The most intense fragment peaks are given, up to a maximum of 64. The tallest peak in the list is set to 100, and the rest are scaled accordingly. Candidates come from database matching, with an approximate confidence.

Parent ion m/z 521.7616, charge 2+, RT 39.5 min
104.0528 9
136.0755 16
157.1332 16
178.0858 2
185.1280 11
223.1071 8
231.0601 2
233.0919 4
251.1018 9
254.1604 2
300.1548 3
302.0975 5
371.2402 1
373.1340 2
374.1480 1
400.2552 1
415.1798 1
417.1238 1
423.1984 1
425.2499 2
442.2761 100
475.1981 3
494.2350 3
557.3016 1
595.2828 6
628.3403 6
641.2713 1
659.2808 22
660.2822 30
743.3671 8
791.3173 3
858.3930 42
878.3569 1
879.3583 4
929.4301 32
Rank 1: IADDADPRVA (99%)
Mods: none
Chemical formula: C43H71N13O17
Calculated mass: 1041.5091 Da
Mass error: -0.4 ppm
Bonds covered: 6 of 9
Source protein: Zinc finger CCCH-type antiviral protein 1 (ZC3HAV1, Q7Z2W4)
Residues: 478-487
Organism: Homo sapiens
Observed mass: 1041.509 Da
Residues whose order the peaks leave open: P7-A10
Annotated peaks:
104.0528 9 ?
136.0755 16 ?
157.1332 16 a2
178.0858 2 ?
185.1280 11 b2
223.1071 8 ?
231.0601 2 internal DD
233.0919 4 ?
251.1018 9 ?
254.1604 2 internal PR
300.1548 3 b3
302.0975 5 internal ADD
371.2402 1 ?
373.1340 2 internal ADDA
374.1480 1 ?
400.2552 1 ?
415.1798 1 b4
417.1238 1 internal DDAD
423.1984 1 ?
425.2499 2 y4-17
442.2761 100 y4
475.1981 3 ?
494.2350 3 ?
557.3016 1 y5
595.2828 6 ?
628.3403 6 y6
641.2713 1 ?
659.2808 22 ?
660.2822 30 ?
743.3671 8 y7
791.3173 3 ?
858.3930 42 y8
878.3569 1 ?
879.3583 4 ?
929.4301 32 y9

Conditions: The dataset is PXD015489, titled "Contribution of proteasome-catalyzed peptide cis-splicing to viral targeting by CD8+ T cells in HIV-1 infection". The sample is from Homo sapiens. The study asks whether proteasome-catalyzed peptide cis-splicing generates HLA class I-bound HIV-1 epitopes on infected cells. HLA-I peptides were immunoprecipitated from HIV-1-infected and uninfected human cell lines (C8166 T cells and CD4.221 single HLA allele transfectants) and sequenced de novo by LC-MS/MS to find spliced viral peptides. Experimental condition: strain: CD4.221 HLA-C*03:03 transfectant; material: B cell line cells; treatment: HIV-1 NL4-3 infection; extract: HLA class I-bound peptides (W6/32 immunoprecipitation). Digestion enzyme: none used. Data acquired on Orbitrap Fusion Lumos.